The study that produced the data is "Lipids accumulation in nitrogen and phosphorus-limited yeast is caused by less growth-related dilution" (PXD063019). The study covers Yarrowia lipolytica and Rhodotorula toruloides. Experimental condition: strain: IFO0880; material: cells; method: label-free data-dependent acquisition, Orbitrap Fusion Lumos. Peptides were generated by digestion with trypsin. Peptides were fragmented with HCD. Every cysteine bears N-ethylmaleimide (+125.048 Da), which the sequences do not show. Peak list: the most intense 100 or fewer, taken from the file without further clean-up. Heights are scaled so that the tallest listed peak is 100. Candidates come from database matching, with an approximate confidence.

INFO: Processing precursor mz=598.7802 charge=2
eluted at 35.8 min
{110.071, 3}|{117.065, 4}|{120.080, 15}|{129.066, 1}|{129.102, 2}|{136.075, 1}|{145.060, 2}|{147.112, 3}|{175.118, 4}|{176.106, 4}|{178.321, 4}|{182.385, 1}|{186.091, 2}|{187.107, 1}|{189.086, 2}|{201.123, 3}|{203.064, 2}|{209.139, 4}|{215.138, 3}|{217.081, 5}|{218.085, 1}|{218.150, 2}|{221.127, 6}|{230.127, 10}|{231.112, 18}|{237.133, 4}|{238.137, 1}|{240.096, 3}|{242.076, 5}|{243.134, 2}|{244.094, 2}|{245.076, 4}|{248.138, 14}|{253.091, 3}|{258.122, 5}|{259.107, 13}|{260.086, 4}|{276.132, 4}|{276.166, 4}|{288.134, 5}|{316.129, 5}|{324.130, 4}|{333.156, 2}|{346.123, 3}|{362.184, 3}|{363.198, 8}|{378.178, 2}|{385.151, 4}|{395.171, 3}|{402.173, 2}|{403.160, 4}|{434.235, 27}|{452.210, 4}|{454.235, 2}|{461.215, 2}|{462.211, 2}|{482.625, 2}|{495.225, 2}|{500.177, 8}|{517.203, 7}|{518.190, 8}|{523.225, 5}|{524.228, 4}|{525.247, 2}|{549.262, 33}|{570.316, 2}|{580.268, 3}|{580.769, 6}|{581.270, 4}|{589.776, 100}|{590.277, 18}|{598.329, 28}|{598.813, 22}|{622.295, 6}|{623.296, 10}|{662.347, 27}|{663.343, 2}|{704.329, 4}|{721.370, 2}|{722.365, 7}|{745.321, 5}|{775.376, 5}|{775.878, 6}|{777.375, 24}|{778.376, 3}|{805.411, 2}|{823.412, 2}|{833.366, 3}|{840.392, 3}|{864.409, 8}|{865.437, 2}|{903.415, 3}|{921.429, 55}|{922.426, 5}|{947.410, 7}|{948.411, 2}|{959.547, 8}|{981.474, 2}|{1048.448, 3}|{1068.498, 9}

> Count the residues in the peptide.
Peptide length = 11 residues.

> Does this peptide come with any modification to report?
Nope.

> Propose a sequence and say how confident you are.
1. QFGSDLDASTR, 99%

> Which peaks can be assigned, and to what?
589.776 -> precursor-H2O++; 921.429 -> y9; 549.262 -> y5; 662.347 -> y6; 434.235 -> y4; 777.375 -> y7; 590.277 -> precursor-H2O++ 13C; 120.080 -> Imm-F; 248.138 -> a2; 259.107 -> b2-NH3; 1068.498 -> y10; 363.198 -> y3; 864.409 -> y8; 518.190 -> b5-NH3; 517.203 -> b5-H2O; 258.122 -> b2-H2O; 922.426 -> y9 13C; 242.076 -> internal-GSD-H2O; 745.321 -> b7-H2O; 316.129 -> b3-NH3; 276.132 -> b2; 403.160 -> b4-NH3; 175.118 -> y1; 117.065 -> internal-GS-CO; 452.210 -> y9-H2O++; 276.166 -> y2; 260.086 -> internal-GSD; 903.415 -> y9-H2O; 778.376 -> y7 13C; 145.060 -> internal-GS; 333.156 -> b3; 189.086 -> internal-ST; 461.215 -> y9++; 402.173 -> b4-H2O; 203.064 -> internal-SD

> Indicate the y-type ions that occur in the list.
y1, y2, y3, y4, y5, y6, y7, y8, y9 and y10.